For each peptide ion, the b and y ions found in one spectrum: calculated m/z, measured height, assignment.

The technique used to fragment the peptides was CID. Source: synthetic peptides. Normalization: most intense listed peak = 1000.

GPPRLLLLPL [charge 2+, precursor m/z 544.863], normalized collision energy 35
- m=155.081 i=1 b2
- m=229.155 i=685 y2
- m=252.134 i=1 b3
- m=261.163 i=2 b5^2
- m=317.705 i=2 b6^2
- m=342.239 i=180 y3
- m=374.247 i=7 b7^2
- m=408.235 i=11 b4
- m=419.300 i=1 y7^2
- m=430.789 i=65 b8^2
- m=455.323 i=21 y4
- m=467.826 i=3 y8^2
- m=479.316 i=142 b9^2
- m=516.352 i=18 y9^2
- m=521.319 i=21 b5
- m=568.407 i=3 y5
- m=634.404 i=71 b6
- m=681.491 i=3 y6
- m=747.488 i=224 b7
- m=837.592 i=2 y7
- m=860.572 i=1000 b8
- m=934.645 i=18 y8
- m=957.624 i=4 b9

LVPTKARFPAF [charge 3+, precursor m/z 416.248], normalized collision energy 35
- m=166.086 i=4 y1
- m=213.160 i=124 b2
- m=237.123 i=1 y2
- m=270.181 i=1 b5^2
- m=319.176 i=1 y5^2
- m=334.176 i=1 y3
- m=354.695 i=1 y6^2
- m=418.742 i=1 y7^2
- m=457.285 i=1 b8^2
- m=469.266 i=1 y8^2
- m=481.245 i=1 y4
- m=505.811 i=1 b9^2
- m=517.793 i=1000 y9^2
- m=539.355 i=1 b5
- m=541.329 i=16 b10^2
- m=567.327 i=4 y10^2
- m=610.392 i=1 b6
- m=637.346 i=1 y5
- m=708.383 i=1 y6
- m=836.478 i=1 y7
- m=937.525 i=1 y8

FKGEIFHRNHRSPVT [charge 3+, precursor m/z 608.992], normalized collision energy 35
- m=219.134 i=1 y2
- m=276.171 i=36 b2
- m=280.164 i=9 y5^2
- m=288.163 i=1 b5^2
- m=316.187 i=2 y3
- m=333.192 i=2 b3
- m=403.219 i=6 y4
- m=430.227 i=7 b7^2
- m=462.235 i=9 b4
- m=483.765 i=18 y8^2
- m=552.294 i=19 y9^2
- m=559.320 i=15 y5
- m=565.299 i=19 b9^2
- m=575.319 i=24 b5
- m=625.829 i=45 y10^2
- m=682.371 i=81 y11^2
- m=696.379 i=4 y6
- m=711.879 i=4 b11^2
- m=722.387 i=4 b6
- m=746.892 i=29 y12^2
- m=755.395 i=4 b12^2
- m=775.403 i=1000 y13^2
- m=810.422 i=7 y7
- m=839.450 i=34 y14^2
- m=853.455 i=50 b14^2
- m=859.446 i=12 b7
- m=966.523 i=1 y8
- m=1015.547 i=1 b8
- m=1129.590 i=1 b9
- m=1250.650 i=1 y10
- m=1266.649 i=1 b10

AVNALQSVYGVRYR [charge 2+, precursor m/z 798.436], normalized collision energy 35
- m=285.156 i=277 b3
- m=338.182 i=264 y2
- m=356.193 i=417 b4
- m=469.277 i=296 b5
- m=494.283 i=325 y3
- m=500.272 i=148 y8^2
- m=564.301 i=189 y9^2
- m=593.352 i=123 y4
- m=597.336 i=221 b6
- m=620.844 i=359 y10^2
- m=650.373 i=453 y5
- m=656.362 i=1000 y11^2
- m=684.367 i=203 b7
- m=711.380 i=140 b13^2
- m=713.383 i=893 y12^2
- m=783.436 i=643 b8
- m=813.437 i=450 y6
- m=912.505 i=253 y7
- m=946.499 i=51 b9
- m=999.537 i=679 y8
- m=1003.521 i=40 b10
- m=1102.589 i=72 b11
- m=1127.596 i=407 y9
- m=1240.680 i=146 y10
- m=1258.690 i=444 b12
- m=1311.717 i=31 y11
- m=1421.754 i=528 b13

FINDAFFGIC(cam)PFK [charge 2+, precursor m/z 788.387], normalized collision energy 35
- m=261.160 i=63 b2
- m=294.181 i=20 y2
- m=375.203 i=58 b3
- m=391.234 i=318 y3
- m=434.723 i=3 y7^2
- m=490.230 i=102 b4
- m=551.265 i=890 y4
- m=561.267 i=182 b5
- m=601.289 i=4 y10^2
- m=658.311 i=117 y11^2
- m=664.349 i=145 y5
- m=708.335 i=316 b6
- m=714.853 i=28 y12^2
- m=721.370 i=836 y6
- m=855.404 i=233 b7
- m=868.439 i=1000 y7
- m=912.425 i=102 b8
- m=1015.507 i=900 y8
- m=1025.509 i=541 b9
- m=1086.544 i=236 y9
- m=1185.540 i=341 b10
- m=1201.571 i=185 y10
- m=1282.593 i=7 b11
- m=1315.614 i=450 y11
- m=1428.698 i=2 y12
- m=1429.661 i=132 b12

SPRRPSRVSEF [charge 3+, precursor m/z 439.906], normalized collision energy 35
- m=166.086 i=621 y1
- m=171.100 i=10 b3^2
- m=185.092 i=78 b2
- m=249.151 i=1000 b4^2
- m=295.129 i=30 y2
- m=297.677 i=27 b5^2
- m=319.169 i=93 y5^2
- m=341.193 i=106 b3
- m=362.685 i=42 y6^2
- m=382.161 i=41 y3
- m=411.211 i=884 y7^2
- m=419.244 i=263 b7^2
- m=468.778 i=41 b8^2
- m=481.229 i=119 y4
- m=489.262 i=384 y8^2
- m=497.294 i=104 b4
- m=512.294 i=117 b9^2
- m=567.312 i=31 y9^2
- m=576.815 i=110 b10^2
- m=594.347 i=53 b5
- m=637.330 i=33 y5
- m=681.379 i=4 b6
- m=724.362 i=14 y6
- m=821.415 i=449 y7
- m=977.516 i=3 y8

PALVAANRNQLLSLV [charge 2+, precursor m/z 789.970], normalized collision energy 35
- m=231.170 i=13 y2
- m=282.181 i=55 b3
- m=318.202 i=50 y3
- m=381.250 i=66 b4
- m=397.238 i=7 b8^2
- m=431.286 i=79 y4
- m=452.287 i=63 b5
- m=454.259 i=14 b9^2
- m=518.288 i=304 b10^2
- m=523.324 i=48 b6
- m=544.370 i=72 y5
- m=564.330 i=8 y10^2
- m=574.830 i=953 b11^2
- m=599.849 i=18 y11^2
- m=631.372 i=1000 b12^2
- m=637.367 i=40 b7
- m=649.383 i=10 y12^2
- m=672.429 i=125 y6
- m=674.888 i=807 b13^2
- m=705.925 i=44 y13^2
- m=731.430 i=411 b14^2
- m=741.444 i=42 y14^2
- m=793.468 i=22 b8
- m=907.511 i=58 b9
- m=942.573 i=40 y8
- m=1035.569 i=233 b10
- m=1056.616 i=116 y9
- m=1127.653 i=94 y10
- m=1148.653 i=361 b11
- m=1198.690 i=142 y11
- m=1261.738 i=307 b12
- m=1297.759 i=27 y12
- m=1348.770 i=49 b13
- m=1410.843 i=10 y13
- m=1461.854 i=3 b14
- m=1481.880 i=2 y14

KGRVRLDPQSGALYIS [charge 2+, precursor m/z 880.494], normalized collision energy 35
- m=342.225 i=6 b3
- m=382.197 i=2 y3
- m=441.293 i=18 b4
- m=461.783 i=2 b8^2
- m=495.281 i=1 y4
- m=525.812 i=5 b9^2
- m=566.318 i=1 y5
- m=569.328 i=5 b10^2
- m=597.394 i=25 b5
- m=597.839 i=25 b11^2
- m=623.340 i=4 y6
- m=633.357 i=14 b12^2
- m=660.351 i=4 y12^2
- m=689.899 i=43 b13^2
- m=709.886 i=4 y13^2
- m=710.372 i=32 y7
- m=710.478 i=32 b6
- m=771.431 i=112 b14^2
- m=787.936 i=21 y14^2
- m=816.447 i=33 y15^2
- m=825.505 i=1000 b7
- m=827.973 i=155 b15^2
- m=838.430 i=7 y8
- m=922.558 i=4 b8
- m=935.483 i=607 y9
- m=1050.510 i=6 y10
- m=1050.617 i=6 b9
- m=1137.649 i=2 b10
- m=1163.594 i=1 y11
- m=1194.670 i=1 b11
- m=1265.707 i=1 b12
- m=1319.695 i=3 y12
- m=1378.791 i=1 b13
- m=1418.764 i=10 y13
- m=1541.855 i=2 b14
- m=1574.865 i=1 y14
- m=1631.886 i=1 y15

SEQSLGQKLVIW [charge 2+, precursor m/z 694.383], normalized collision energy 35
- m=205.097 i=86 y1
- m=217.082 i=6 b2
- m=318.181 i=443 y2
- m=345.140 i=20 b3
- m=417.250 i=22 y3
- m=422.258 i=5 y7^2
- m=432.173 i=13 b4
- m=486.261 i=68 b9^2
- m=530.334 i=16 y4
- m=535.796 i=404 b10^2
- m=545.257 i=58 b5
- m=586.345 i=37 y10^2
- m=592.338 i=576 b11^2
- m=602.278 i=17 b6
- m=650.867 i=7 y11^2
- m=658.429 i=73 y5
- m=730.337 i=64 b7
- m=786.487 i=19 y6
- m=843.509 i=160 y7
- m=858.432 i=34 b8
- m=956.593 i=31 y8
- m=971.516 i=90 b9
- m=1043.625 i=19 y9
- m=1070.584 i=1000 b10
- m=1171.683 i=3 y10
- m=1183.668 i=355 b11

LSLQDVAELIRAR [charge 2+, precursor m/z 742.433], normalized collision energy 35
- m=246.156 i=35 y2
- m=314.207 i=52 b3
- m=379.238 i=30 y6^2
- m=402.257 i=61 y3
- m=442.266 i=32 b4
- m=464.290 i=1000 y8^2
- m=515.341 i=83 y4
- m=521.804 i=77 y9^2
- m=557.293 i=90 b5
- m=585.833 i=113 y10^2
- m=619.859 i=36 b11^2
- m=628.425 i=242 y5
- m=642.375 i=94 y11^2
- m=655.377 i=37 b12^2
- m=656.361 i=84 b6
- m=685.891 i=193 y12^2
- m=727.398 i=257 b7
- m=757.468 i=91 y6
- m=828.505 i=139 y7
- m=856.441 i=70 b8
- m=927.573 i=250 y8
- m=969.525 i=55 b9
- m=1042.600 i=67 y9
- m=1082.609 i=17 b10
- m=1170.659 i=25 y10
- m=1238.710 i=112 b11
- m=1283.743 i=15 y11
- m=1309.747 i=180 b12
- m=1370.775 i=2 y12

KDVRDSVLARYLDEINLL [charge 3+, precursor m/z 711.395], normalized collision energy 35
- m=244.129 i=9 b2
- m=245.186 i=38 y2
- m=343.198 i=18 b3
- m=351.182 i=4 b6^2
- m=359.229 i=21 y3
- m=457.259 i=15 b8^2
- m=472.313 i=25 y4
- m=499.299 i=11 b4
- m=574.819 i=20 y9^2
- m=601.356 i=40 y5
- m=610.338 i=39 y10^2
- m=614.326 i=25 b5
- m=652.359 i=68 b11^2
- m=666.880 i=344 y11^2
- m=701.358 i=118 b6
- m=716.383 i=6 y6
- m=716.414 i=6 y12^2
- m=759.930 i=21 y13^2
- m=766.415 i=31 b13^2
- m=800.426 i=14 b7
- m=817.443 i=18 y14^2
- m=829.467 i=25 y7
- m=830.936 i=57 b14^2
- m=887.478 i=308 b15^2
- m=895.494 i=45 y15^2
- m=913.510 i=25 b8
- m=944.500 i=1000 b16^2
- m=945.028 i=464 y16^2
- m=984.547 i=24 b9
- m=992.530 i=51 y8
- m=1001.042 i=500 b17^2
- m=1002.542 i=202 y17^2
- m=1140.648 i=4 b10
- m=1148.631 i=6 y9
- m=1219.668 i=6 y10
- m=1303.712 i=2 b11
- m=1416.796 i=1 b12